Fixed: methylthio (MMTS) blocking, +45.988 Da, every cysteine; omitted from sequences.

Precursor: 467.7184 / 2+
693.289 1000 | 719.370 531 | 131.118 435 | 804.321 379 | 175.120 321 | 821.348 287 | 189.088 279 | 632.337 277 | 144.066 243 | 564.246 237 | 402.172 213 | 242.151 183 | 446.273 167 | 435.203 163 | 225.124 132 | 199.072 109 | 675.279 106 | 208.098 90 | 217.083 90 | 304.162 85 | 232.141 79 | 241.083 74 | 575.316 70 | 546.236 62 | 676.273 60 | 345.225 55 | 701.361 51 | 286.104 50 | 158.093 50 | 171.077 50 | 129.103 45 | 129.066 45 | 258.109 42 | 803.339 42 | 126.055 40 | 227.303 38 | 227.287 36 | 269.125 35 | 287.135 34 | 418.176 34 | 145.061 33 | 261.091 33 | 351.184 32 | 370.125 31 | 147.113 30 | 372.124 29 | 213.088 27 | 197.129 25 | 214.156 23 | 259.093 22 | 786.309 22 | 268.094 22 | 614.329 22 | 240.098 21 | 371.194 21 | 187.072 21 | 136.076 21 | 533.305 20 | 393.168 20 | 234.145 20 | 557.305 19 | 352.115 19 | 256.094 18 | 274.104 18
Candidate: LQEEMER (prob. 99%)
Formula: C37H63N11O15S; Calculated mass: 933.4226 Da; Precursor error: -0.4 ppm; Cleavages seen: 6 of 6; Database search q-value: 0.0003; Residues whose order the peaks leave open: none
Annotated peaks:
158.093  y1-NH3
175.120  y1
214.156  a2
225.124  b2-NH3
240.098  int. QE-H2O
241.083  int. EE-H2O
242.151  b2
258.109  int. QE
259.093  int. EE
261.091  int. EM
287.135  y2-NH3
304.162  y2
371.194  b3
402.172  y6-H2O++
418.176  y3-NH3
435.203  y3
546.236  y4-H2O
564.246  y4
675.279  y5-H2O
693.289  y5
803.339  y6-H2O
804.321  y6-NH3
821.348  y6

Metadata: Species: Arabidopsis thaliana. The peptides result from digestion with trypsin. Tandem mass spectra were obtained on Orbitrap Exploris 480 by means of HCD fragmentation.